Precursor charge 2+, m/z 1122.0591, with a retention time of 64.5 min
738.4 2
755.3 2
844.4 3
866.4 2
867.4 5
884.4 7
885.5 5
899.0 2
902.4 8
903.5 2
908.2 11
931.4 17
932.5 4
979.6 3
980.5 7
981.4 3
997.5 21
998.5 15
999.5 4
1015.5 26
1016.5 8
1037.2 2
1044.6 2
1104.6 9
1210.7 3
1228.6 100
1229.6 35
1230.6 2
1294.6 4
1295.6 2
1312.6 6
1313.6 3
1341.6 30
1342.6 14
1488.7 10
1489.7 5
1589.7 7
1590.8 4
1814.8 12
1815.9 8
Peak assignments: y11 at 1228.6, y11 isotope at 1229.6, y12 at 1341.6, b10 at 1015.5, b10-H2O at 997.5, y8 at 931.4, b10-H2O isotope at 998.5, y12 isotope at 1342.6, y16 at 1814.8, y16++ at 908.2, y13 at 1488.7, y16 isotope at 1815.9, b9 at 902.4, b10 isotope at 1016.5, y14 at 1589.7, b9-H2O at 884.4, b13 at 1312.6, y13 isotope at 1489.7, b13-H2O at 1294.6, y8 isotope at 932.5, y14 isotope at 1590.8, y7 at 844.4, b13 isotope at 1313.6, y11-H2O at 1210.7, y16-H2O++ at 899.0, y9 at 1044.6, b8-NH3 at 738.4, b9 isotope at 903.5, b8 at 755.3
Leading candidate: LGGSNPQTFLPSISTMQSSYK [highly likely, 90%]
Molecular formula: C98H155N25O33S; Intensity explained: 89%; Observed mass: 2242.104 Da; Stretches of unproven order: L1-N5, P6-Q7, P11-S12, T15-K21

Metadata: Organism of origin: Magallana gigas. Conditions of this sample: material: gill mitochondria. Digestion enzyme: trypsin. MS2 fragmentation method: CID. Fragments were measured at unit resolution, so match them within 0.5 m/z.